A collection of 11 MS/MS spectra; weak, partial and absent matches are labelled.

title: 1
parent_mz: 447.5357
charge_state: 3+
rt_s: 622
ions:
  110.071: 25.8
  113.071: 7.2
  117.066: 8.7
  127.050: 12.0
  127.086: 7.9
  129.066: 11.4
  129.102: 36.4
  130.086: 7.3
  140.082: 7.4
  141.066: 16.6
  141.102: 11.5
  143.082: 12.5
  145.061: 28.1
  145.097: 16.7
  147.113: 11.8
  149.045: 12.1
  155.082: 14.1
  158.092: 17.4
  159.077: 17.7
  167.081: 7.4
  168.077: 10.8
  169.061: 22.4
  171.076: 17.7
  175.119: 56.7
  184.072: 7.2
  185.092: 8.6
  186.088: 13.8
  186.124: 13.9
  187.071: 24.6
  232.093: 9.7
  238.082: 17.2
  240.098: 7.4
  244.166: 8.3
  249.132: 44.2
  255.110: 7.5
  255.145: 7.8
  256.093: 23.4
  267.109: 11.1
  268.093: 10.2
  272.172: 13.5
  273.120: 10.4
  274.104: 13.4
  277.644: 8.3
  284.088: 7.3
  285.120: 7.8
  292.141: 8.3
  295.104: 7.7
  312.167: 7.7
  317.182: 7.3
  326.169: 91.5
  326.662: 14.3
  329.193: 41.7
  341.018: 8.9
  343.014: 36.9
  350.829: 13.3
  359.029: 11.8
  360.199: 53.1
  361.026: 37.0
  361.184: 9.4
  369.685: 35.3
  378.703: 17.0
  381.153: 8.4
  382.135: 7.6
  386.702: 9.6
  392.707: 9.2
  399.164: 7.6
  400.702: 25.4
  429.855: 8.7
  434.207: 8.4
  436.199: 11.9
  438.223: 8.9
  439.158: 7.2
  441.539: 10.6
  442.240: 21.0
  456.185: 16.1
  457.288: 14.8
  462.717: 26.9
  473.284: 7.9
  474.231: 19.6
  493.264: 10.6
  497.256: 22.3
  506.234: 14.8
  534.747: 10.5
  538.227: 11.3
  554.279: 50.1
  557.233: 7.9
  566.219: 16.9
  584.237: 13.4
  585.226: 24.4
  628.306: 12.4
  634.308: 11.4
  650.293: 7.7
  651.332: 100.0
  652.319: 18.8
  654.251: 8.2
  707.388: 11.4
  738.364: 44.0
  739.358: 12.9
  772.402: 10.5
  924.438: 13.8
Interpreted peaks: imm. H = 110.071, int(GS-CO) = 117.066, int(GS-H2O) = 127.050, int(PG-CO) = 127.086, int(GS) = 145.061, int(PG) = 155.082, a2+ = 158.092, int(GQ[+0.9840]-CO) = 159.077, int(SP-H2O) = 167.081, b2-H2O+ = 168.077, b2-NH3+ = 169.061, y1+ = 175.119, int(SP) = 185.092, b2+ = 186.088, int(GQ[+0.9840]) = 187.071, int(SGS) = 232.093, y4++ = 249.132, b3-H2O+ = 255.110, b3-NH3+ = 256.093, b3+ = 273.120, int(SGQ[+0.9840]) = 274.104, y5++ = 277.644, int(PGH) = 292.141, y6++ = 326.169, y3+ = 360.199, y7++ = 369.685, b5-H2O+ = 399.164, y8++ = 434.207, b6-H2O+ = 456.185, y9++ = 462.717, y4+ = 497.256, y10++ = 506.234, y11++ = 534.747, y5+ = 554.279, b7-H2O+ = 585.226, y6-NH3+ = 634.308, y6+ = 651.332, y7+ = 738.364
Peptide call: QGSGSGQ[+0.9840]SPGHGQR
Confidence: 99%

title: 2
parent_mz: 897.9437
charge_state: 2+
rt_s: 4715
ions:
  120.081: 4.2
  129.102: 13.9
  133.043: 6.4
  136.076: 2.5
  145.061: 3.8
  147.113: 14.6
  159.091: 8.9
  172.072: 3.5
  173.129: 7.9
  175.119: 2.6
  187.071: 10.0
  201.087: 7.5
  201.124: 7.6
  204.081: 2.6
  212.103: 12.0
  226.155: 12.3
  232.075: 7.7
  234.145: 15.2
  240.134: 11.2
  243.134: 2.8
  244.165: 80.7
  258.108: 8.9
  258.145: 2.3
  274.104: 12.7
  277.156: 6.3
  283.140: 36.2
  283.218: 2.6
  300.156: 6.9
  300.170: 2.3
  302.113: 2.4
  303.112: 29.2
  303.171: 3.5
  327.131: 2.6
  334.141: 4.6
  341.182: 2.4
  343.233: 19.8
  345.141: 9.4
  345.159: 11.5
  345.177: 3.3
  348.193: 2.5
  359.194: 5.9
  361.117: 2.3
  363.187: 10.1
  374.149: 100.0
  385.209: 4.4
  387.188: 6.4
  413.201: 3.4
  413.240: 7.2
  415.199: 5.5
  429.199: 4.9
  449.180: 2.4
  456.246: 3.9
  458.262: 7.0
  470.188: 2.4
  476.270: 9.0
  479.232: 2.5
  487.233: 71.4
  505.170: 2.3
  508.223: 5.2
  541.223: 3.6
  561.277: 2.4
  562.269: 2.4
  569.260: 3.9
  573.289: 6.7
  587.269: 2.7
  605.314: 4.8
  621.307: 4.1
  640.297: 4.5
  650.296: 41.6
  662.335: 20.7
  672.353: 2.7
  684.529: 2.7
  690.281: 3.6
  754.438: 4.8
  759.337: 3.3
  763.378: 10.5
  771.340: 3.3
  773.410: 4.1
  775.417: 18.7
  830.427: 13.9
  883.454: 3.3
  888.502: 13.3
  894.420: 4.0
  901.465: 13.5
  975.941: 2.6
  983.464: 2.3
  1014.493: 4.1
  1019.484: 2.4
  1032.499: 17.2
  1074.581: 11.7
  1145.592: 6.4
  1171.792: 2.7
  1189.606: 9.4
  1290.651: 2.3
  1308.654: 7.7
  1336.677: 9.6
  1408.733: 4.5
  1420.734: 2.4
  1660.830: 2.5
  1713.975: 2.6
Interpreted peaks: y1-H2O+ = 129.102, imm. C(cam) = 133.043, imm. Y = 136.076, y1+ = 147.113, int(TV-CO) = 173.129, int(TV) = 201.124, int(C[+57.0215]A-CO) = 204.081, y2-H2O+ = 226.155, int(C[+57.0215]A) = 232.075, int(GTV-H2O) = 240.134, y2+ = 244.165, int(GTV) = 258.145, int(LY) = 277.156, b2+ = 303.112, y3+ = 343.233, int(C[+57.0215]AL) = 345.159, int(ALY) = 348.193, b3+ = 374.149, int(VDDV) = 429.199, y4+ = 458.262, int(YIMA) = 479.232, b4+ = 487.233, int(C[+57.0215]ALY) = 508.223, y5+ = 573.289, b5+ = 650.296, y6+ = 672.353, b6+ = 763.378, y7+ = 773.410, y8+ = 830.427, y9-H2O+ = 883.454, b7+ = 894.420, y9+ = 901.465, y10-H2O+ = 1014.493, y10+ = 1032.499, y11+ = 1145.592, y12-H2O+ = 1290.651, y12+ = 1308.654
Peptide call: [+43.0058]-VC[+57.0215]ALYIMAGTVDDVPK
Confidence: 99%

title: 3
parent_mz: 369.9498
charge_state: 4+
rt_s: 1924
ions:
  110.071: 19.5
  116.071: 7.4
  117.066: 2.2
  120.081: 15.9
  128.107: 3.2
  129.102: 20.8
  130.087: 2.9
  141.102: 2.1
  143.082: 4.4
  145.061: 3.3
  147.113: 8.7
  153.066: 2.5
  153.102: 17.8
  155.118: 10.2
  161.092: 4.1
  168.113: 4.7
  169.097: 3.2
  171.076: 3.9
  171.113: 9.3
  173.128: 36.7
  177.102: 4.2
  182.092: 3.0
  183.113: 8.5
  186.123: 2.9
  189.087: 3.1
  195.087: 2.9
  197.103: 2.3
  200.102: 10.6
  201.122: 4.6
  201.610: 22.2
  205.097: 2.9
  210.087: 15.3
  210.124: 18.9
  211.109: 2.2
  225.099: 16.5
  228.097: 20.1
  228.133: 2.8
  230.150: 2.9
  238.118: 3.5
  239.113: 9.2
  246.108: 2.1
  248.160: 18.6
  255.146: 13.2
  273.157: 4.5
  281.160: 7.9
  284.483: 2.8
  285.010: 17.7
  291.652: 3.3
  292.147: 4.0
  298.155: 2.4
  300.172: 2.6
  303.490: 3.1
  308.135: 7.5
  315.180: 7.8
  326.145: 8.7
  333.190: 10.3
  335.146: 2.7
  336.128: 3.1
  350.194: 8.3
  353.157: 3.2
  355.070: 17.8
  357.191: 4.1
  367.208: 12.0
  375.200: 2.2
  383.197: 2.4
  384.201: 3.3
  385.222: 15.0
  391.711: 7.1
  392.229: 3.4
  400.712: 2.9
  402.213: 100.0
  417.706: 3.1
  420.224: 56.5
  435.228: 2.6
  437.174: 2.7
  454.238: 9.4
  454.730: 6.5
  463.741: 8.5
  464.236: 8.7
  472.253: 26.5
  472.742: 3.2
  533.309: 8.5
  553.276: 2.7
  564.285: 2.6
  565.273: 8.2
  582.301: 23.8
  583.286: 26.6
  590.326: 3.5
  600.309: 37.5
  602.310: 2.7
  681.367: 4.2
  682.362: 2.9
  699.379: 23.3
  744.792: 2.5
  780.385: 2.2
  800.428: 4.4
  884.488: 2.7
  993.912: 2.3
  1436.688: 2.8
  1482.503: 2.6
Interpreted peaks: imm. H = 110.071, y2-NH3++ = 116.071, int(GS-CO) = 117.066, imm. F = 120.081, y1-H2O+ = 129.102, y1-NH3+ = 130.087, int(GS) = 145.061, y1+ = 147.113, int(ST-CO) = 161.092, b2-H2O+ = 168.113, b2-NH3+ = 169.097, int(ST-H2O) = 171.076, int(LG) = 171.113, int(SL-CO) = 173.128, int(GF-CO) = 177.102, int(SL-H2O) = 183.113, b2+ = 186.123, int(ST) = 189.087, int(SH-CO) = 197.103, int(SL) = 201.122, b4-H2O++ = 201.610, int(GF) = 205.097, int(SH) = 225.099, int(GST-H2O) = 228.097, int(VQ) = 228.133, y2-H2O+ = 230.150, int(HT) = 239.113, int(GST) = 246.108, y2+ = 248.160, y5-H2O++ = 291.652, y5-NH3++ = 292.147, int(SHT-H2O) = 308.135, b3-H2O+ = 315.180, int(SHT) = 326.145, b3+ = 333.190, int(QSH-H2O) = 335.146, y6++ = 350.194, int(QSH) = 353.157, y3-H2O+ = 367.208, y3+ = 385.222, y7-H2O++ = 391.711, a4+ = 392.229, y7++ = 400.712, b4-H2O+ = 402.213, b4+ = 420.224, y8-H2O++ = 435.228, y4-H2O+ = 454.238, y9-H2O++ = 463.741, y9-NH3++ = 464.236, y4+ = 472.253, y9++ = 472.742, b5+ = 533.309, y11-NH3++ = 564.285, y5-H2O+ = 582.301, y5-NH3+ = 583.286, b6+ = 590.326, y5+ = 600.309, y6-H2O+ = 681.367, y6-NH3+ = 682.362, y6+ = 699.379, y7+ = 800.428
Peptide call: KGFSLGSTVQSHTK
Confidence: 99%

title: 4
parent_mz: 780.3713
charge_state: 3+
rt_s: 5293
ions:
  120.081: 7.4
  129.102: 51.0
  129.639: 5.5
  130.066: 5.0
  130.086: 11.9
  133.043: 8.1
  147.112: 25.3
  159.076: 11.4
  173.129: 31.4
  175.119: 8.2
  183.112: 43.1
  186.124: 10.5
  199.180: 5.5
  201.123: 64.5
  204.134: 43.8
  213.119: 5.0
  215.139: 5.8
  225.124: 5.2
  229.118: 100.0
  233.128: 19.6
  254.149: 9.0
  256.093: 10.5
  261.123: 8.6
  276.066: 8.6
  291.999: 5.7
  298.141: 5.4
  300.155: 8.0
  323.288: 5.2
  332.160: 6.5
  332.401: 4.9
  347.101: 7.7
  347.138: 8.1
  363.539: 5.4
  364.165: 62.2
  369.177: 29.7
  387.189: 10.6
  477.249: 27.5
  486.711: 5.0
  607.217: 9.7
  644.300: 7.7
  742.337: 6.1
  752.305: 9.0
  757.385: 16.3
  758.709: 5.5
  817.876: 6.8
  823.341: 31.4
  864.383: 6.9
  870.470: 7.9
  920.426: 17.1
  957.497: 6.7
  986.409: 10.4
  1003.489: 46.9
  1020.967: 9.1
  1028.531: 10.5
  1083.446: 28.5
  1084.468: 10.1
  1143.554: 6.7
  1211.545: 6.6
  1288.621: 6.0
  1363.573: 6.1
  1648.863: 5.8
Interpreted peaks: y1-H2O+ = 129.102, y1-NH3+ = 130.086, imm. C(cam) = 133.043, y1+ = 147.112, int(AS) = 159.076, y2-H2O+ = 186.124, a2+ = 201.123, y2+ = 204.134, b2+ = 229.118, int(PY-CO) = 233.128, int(PY) = 261.123, int(C[+57.0215]D) = 276.066, b3+ = 300.155, int(PYA) = 332.160, int(AC[+57.0215]D) = 347.101, y3-NH3+ = 347.138, y3+ = 364.165, b4-H2O+ = 369.177, b4+ = 387.189, y4+ = 477.249, int(PYAC[+57.0215]D) = 607.217, y6+ = 752.305, y7+ = 823.341, y15++ = 920.426, y8+ = 986.409, y10+ = 1211.545
Peptide call: LDASILEDRDKPYAC[+57.0215]DIC[+57.0215]GK
Confidence: 99%

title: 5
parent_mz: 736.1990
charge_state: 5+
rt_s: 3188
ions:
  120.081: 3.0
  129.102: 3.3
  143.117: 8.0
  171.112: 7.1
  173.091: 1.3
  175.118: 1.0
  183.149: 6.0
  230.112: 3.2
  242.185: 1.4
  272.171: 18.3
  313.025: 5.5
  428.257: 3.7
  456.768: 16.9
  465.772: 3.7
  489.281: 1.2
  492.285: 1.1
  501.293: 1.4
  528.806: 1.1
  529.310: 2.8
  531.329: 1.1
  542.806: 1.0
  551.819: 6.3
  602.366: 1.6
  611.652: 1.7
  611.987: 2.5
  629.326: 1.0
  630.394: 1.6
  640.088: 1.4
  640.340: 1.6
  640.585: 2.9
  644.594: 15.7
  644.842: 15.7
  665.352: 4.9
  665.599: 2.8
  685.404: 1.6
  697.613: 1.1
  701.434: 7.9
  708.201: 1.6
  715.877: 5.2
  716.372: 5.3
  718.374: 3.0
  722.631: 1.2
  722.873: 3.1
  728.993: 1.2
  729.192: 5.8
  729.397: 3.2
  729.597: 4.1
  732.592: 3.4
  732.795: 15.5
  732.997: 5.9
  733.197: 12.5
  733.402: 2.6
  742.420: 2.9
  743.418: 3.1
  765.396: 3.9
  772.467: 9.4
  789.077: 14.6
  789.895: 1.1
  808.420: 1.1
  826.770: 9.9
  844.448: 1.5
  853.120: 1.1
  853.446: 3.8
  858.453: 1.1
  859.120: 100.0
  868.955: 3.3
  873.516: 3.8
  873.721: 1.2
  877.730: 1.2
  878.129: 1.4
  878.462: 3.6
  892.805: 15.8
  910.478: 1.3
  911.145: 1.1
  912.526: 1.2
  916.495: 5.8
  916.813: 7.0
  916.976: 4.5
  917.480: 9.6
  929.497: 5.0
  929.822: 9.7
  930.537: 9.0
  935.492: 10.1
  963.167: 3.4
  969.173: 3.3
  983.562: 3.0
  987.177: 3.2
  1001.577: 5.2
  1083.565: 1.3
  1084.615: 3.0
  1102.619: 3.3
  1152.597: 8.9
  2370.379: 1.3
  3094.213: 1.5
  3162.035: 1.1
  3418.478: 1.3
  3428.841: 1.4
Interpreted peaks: imm. F = 120.081, a2+ = 143.117, b2+ = 171.112, int(AT) = 173.091, y1+ = 175.118, int(ATG) = 230.112, int(LK) = 242.185, y2+ = 272.171, b9-H2O++ = 428.257, b10-H2O++ = 456.768, b10++ = 465.772, b11-H2O++ = 492.285, b11++ = 501.293, b12-H2O++ = 542.806, b12++ = 551.819, y16+++ = 611.652, y16+++ isotope = 611.987, b6+ = 630.394, y11++ = 665.352, b7+ = 701.434, y12++ = 715.877, y12++ isotope = 716.372, precursor-H2O^5 = 732.592, precursor-NH3^5 = 732.795, precursor-NH3^5 isotope = 732.997, precursor-NH3^5 2nd isotope = 733.197, precursor-NH3^5 3rd isotope = 733.402, y20+++ = 765.396, b8+ = 772.467, y21+++ = 789.077, y22+++ = 826.770, y23+++ = 859.120, b9+ = 873.516, y24+++ = 892.805, b10-H2O+ = 912.526, y25+++ = 916.495, y16++ = 916.976, y16++ isotope = 917.480, b10+ = 930.537, y26+++ = 935.492, y27+++ = 969.173, b11-H2O+ = 983.562, b11+ = 1001.577, b12-H2O+ = 1084.615, b12+ = 1102.619
Peptide call: AVLKFAAATGATPIAGRFTPGTFTNQIQAAFREPR
Confidence: 90%

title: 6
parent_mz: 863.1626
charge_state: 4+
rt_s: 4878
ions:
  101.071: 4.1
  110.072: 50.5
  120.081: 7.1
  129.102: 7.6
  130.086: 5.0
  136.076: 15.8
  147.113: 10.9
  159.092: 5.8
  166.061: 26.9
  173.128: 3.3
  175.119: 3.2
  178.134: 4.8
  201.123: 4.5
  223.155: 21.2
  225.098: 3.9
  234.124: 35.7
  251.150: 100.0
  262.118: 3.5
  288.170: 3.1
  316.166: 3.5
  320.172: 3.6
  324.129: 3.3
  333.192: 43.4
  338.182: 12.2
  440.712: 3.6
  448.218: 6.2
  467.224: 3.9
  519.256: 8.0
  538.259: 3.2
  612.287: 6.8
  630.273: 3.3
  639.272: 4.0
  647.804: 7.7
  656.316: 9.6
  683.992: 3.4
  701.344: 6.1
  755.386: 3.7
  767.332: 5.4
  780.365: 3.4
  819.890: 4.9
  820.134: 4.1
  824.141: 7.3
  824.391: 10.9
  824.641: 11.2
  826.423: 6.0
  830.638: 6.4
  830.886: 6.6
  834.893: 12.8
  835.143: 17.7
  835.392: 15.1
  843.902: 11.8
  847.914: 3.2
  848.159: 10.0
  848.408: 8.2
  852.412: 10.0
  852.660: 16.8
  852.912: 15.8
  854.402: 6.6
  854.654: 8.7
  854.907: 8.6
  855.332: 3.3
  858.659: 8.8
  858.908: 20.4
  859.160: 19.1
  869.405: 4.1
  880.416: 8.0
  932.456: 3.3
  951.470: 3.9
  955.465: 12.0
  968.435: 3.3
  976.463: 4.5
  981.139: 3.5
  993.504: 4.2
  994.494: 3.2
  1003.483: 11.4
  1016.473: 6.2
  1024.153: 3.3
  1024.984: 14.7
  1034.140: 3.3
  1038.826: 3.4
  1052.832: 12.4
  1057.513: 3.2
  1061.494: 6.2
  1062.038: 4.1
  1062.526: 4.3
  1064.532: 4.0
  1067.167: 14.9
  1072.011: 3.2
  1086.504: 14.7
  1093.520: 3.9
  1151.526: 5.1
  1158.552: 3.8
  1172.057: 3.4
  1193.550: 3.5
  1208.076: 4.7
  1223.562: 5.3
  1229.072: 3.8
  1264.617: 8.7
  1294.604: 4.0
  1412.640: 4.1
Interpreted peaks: imm. Q = 101.071, imm. H = 110.072, y1-H2O+ = 129.102, y1-NH3+ = 130.086, y1+ = 147.113, imm. W = 159.092, int(SI-CO) = 173.128, int(SI) = 201.123, a2+ = 223.155, int(HS) = 225.098, b2+ = 251.150, y2-NH3+ = 316.166, b3-H2O+ = 320.172, int(HAD) = 324.129, y2+ = 333.192, b3+ = 338.182, b8++ = 440.712, y3+ = 448.218, b4+ = 467.224, y4+ = 519.256, y10++ = 612.287, b6+ = 639.272, y11++ = 647.804, y5+ = 656.316, b13++ = 701.344, y6+ = 755.386, b7+ = 767.332, y7+ = 826.423, y30++++ = 834.893, y30++++ isotope = 835.143, y30++++ 2nd isotope = 835.392, b16-NH3++ = 847.914, precursor-H2O++++ = 858.659, precursor-NH3++++ = 858.908, precursor-NH3++++ isotope = 859.160, b8+ = 880.416, y8+ = 955.465, y17++ = 976.463, b9+ = 993.504, y18-NH3++ = 1016.473, y18++ = 1024.984, b10+ = 1064.532, y29+++ = 1067.167, y9+ = 1086.504, y19++ = 1093.520, y21++ = 1193.550, y10+ = 1223.562, y22++ = 1229.072, b12+ = 1264.617, y11+ = 1294.604
Peptide call: LHSEGDQLLAAEHPGRN[+0.9840]SIEAHMEAVHADWK
Confidence: 99%

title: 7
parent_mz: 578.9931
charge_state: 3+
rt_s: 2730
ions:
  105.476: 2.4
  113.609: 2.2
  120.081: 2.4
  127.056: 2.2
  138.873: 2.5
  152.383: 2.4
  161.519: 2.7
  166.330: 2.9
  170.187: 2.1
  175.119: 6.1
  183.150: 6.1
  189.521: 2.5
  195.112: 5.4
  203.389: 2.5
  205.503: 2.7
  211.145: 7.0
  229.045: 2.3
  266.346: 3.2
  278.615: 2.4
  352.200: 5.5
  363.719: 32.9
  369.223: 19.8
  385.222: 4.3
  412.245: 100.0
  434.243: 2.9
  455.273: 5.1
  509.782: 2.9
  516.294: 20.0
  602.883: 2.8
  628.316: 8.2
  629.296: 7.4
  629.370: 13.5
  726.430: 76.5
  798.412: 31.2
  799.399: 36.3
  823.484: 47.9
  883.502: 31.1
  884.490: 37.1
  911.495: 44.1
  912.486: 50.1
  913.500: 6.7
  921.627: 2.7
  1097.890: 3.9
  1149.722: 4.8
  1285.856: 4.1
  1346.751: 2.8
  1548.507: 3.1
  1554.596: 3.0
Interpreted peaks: imm. F = 120.081, y1+ = 175.119, int(LP-CO) = 183.150, int(PP) = 195.112, int(LP) = 211.145, y3-NH3+ = 352.200, y6++ = 363.719, y3+ = 369.223, b3+ = 385.222, y7++ = 412.245, y4+ = 516.294, b5+ = 629.296, y5+ = 629.370, y6+ = 726.430, b7+ = 799.399, y7+ = 823.484, a8+ = 884.490, b8+ = 912.486
Peptide call: LRN[+0.9840]EDLGLPPLFPPR
Confidence: 75%
Next best: LRNEDLGLPPLFPPR picked at isotope +1 [20%]

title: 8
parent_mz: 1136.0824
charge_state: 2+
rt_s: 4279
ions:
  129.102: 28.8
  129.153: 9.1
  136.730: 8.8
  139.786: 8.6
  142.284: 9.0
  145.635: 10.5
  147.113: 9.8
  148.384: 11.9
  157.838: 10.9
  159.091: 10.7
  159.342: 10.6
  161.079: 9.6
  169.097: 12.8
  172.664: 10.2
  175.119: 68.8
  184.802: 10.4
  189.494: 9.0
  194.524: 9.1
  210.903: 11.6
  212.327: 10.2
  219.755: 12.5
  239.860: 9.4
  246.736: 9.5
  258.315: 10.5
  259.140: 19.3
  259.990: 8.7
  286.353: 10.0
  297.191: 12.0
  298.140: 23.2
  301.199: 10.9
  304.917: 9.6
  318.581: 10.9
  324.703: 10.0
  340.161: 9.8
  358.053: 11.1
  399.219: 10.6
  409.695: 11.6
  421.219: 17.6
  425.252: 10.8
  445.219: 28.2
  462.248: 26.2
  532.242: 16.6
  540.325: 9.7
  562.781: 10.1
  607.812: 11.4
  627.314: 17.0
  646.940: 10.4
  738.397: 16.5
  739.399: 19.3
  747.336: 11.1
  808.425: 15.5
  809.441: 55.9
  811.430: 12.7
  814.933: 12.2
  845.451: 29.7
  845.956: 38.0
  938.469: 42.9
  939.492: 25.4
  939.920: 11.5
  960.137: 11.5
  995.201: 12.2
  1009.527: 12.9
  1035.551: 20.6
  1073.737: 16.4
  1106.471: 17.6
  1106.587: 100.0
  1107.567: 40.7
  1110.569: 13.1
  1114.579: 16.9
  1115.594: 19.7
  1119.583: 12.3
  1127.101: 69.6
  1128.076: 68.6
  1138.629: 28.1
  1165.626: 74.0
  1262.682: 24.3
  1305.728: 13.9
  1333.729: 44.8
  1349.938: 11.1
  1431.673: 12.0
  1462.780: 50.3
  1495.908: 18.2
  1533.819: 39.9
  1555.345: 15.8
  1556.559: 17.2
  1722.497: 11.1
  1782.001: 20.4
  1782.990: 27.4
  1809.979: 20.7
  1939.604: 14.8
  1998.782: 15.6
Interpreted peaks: imm. W = 159.091, y1+ = 175.119, y2-NH3+ = 259.140, b5+ = 340.161, y3-NH3+ = 445.219, y3+ = 462.248, b8+ = 738.397, b9+ = 809.441, y15++ = 845.451, y15++ isotope = 845.956, b10+ = 938.469, y8+ = 1009.527, y9+ = 1106.587, precursor-H2O++ = 1127.101, b13+ = 1165.626, b14+ = 1262.682
Peptide call: AGGPGLERAEAGVPAEFSIWTR
Confidence: 90%

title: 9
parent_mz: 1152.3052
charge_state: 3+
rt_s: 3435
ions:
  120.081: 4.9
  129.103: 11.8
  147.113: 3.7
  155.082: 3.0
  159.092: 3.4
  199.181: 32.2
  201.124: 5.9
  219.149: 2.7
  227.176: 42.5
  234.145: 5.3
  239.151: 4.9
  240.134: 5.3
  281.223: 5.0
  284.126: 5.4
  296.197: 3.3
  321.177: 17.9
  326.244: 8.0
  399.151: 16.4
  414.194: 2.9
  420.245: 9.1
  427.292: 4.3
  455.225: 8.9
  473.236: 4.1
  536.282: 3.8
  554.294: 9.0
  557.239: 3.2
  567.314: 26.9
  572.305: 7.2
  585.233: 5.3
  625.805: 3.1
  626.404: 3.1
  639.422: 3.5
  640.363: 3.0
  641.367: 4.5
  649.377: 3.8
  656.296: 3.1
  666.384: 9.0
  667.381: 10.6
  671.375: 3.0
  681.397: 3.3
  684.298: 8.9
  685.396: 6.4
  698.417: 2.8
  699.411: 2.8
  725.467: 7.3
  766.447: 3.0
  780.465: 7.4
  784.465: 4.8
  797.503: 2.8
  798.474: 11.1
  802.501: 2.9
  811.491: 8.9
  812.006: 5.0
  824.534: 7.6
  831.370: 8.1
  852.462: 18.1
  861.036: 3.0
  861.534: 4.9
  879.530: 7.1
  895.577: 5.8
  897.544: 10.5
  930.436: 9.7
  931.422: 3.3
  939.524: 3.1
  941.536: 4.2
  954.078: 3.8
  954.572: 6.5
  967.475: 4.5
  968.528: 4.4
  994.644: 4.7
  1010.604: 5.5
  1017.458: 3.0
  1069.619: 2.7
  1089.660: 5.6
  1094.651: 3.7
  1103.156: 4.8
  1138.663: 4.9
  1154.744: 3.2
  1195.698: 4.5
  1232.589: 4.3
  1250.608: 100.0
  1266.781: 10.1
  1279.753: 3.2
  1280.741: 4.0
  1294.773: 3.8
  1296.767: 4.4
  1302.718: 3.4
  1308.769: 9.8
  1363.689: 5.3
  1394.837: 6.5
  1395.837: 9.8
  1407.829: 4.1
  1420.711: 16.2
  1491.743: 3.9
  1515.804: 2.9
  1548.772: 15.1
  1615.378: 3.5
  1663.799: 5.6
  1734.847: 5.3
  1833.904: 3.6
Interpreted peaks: imm. F = 120.081, y1-H2O+ = 129.103, y1+ = 147.113, int(PG) = 155.082, imm. W = 159.092, a2+ = 199.181, int(VT) = 201.124, b2+ = 227.176, y2+ = 234.145, int(PGE) = 284.126, y3+ = 321.177, b3+ = 326.244, int(PGED) = 399.151, y4+ = 420.245, b4+ = 427.292, y5+ = 567.314, int(PGEDW) = 585.233, y11++ = 625.805, y6+ = 666.384, b8-H2O+ = 667.381, int(PGEDWV) = 684.298, b8+ = 685.396, b9-H2O+ = 780.465, b9+ = 798.474, b17-H2O++ = 802.501, y7+ = 852.462, b18++ = 861.036, b18++ isotope = 861.534, b10-H2O+ = 879.530, b10+ = 897.544, b20++ = 954.078, b11+ = 954.572, b24++ = 1103.156, y11-H2O+ = 1232.589, y11+ = 1250.608, b14+ = 1266.781, y12+ = 1363.689, b15+ = 1394.837, b15+ isotope = 1395.837, y13+ = 1420.711, y14+ = 1491.743, y15+ = 1548.772, y16+ = 1663.799, y17+ = 1734.847, y18+ = 1833.904
Peptide call: ILVTGGSGLVGKAIQKVVADGAGLPGEDWVFVSSK
Confidence: 99%

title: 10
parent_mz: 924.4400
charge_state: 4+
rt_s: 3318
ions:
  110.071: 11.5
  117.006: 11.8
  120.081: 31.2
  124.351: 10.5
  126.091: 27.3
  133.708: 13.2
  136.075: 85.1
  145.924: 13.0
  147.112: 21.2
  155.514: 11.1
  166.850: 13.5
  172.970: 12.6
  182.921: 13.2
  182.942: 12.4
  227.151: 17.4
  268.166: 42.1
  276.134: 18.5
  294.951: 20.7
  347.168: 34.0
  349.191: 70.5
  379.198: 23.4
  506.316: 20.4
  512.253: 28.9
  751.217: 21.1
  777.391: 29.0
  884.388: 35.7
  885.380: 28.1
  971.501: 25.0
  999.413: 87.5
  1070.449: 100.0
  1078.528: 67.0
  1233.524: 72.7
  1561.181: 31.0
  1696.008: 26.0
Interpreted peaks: imm. H = 110.071, imm. F = 120.081, imm. Y = 136.075, y1+ = 147.112, int(FQ) = 276.134, y3+ = 349.191, b5+ = 506.316, y4+ = 512.253, y8+ = 884.388, b9+ = 971.501, y9+ = 999.413, y10+ = 1070.449, y11+ = 1233.524
Peptide call: AALHLYSNTLNFQISEVEPK[+43.0058]YYADGEDAYAMK
Confidence: 50%
Next best: [+43.0058]-AALHLYSNTLNFQISEVEPKYYADGEDAYAMK [35%]

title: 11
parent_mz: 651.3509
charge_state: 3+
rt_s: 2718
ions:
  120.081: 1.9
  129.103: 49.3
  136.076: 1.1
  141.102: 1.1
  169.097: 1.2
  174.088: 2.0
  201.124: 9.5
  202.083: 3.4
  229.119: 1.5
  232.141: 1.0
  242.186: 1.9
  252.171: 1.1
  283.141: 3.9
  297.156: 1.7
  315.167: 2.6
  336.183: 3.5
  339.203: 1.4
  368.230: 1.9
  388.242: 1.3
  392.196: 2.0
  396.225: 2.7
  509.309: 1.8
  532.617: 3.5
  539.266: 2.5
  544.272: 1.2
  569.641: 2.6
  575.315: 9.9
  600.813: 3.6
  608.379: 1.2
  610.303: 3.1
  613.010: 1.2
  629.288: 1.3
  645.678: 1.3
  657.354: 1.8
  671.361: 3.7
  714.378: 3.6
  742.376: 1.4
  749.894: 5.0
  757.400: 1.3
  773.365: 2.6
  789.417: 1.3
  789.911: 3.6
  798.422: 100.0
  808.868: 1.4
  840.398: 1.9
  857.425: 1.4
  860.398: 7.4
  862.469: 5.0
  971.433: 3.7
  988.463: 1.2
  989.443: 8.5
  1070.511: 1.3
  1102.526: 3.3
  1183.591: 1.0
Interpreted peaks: int(PA-CO) = 141.102, int(PA) = 169.097, a2+ = 201.124, b2+ = 229.119, y2+ = 232.141, int(LK) = 242.186, int(PAN) = 283.141, y6++ = 336.183, b3-H2O+ = 339.203, y3+ = 388.242, y7-NH3++ = 392.196, int(PANI) = 396.225, int(PANIL) = 509.309, y15+++ = 532.617, y10++ = 544.272, y16+++ = 575.315, y11++ = 600.813, int(PANILV) = 608.379, y17+++ = 613.010, precursor-NH3+++ = 645.678, y12++ = 657.354, y6+ = 671.361, y13++ = 714.378, y14++ = 749.894, y15-H2O++ = 789.417, y15-NH3++ = 789.911, y15++ = 798.422, y8-NH3+ = 840.398, y8+ = 857.425, y16++ = 862.469, y9-NH3+ = 971.433, y9+ = 988.463, y10-NH3+ = 1070.511, y11-NH3+ = 1183.591
Peptide call: DLKPANILVMGEGPERGR
Confidence: 99%

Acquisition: Organism of origin: Homo sapiens. Protein cleavage by trypsin. Fragmentation method: HCD.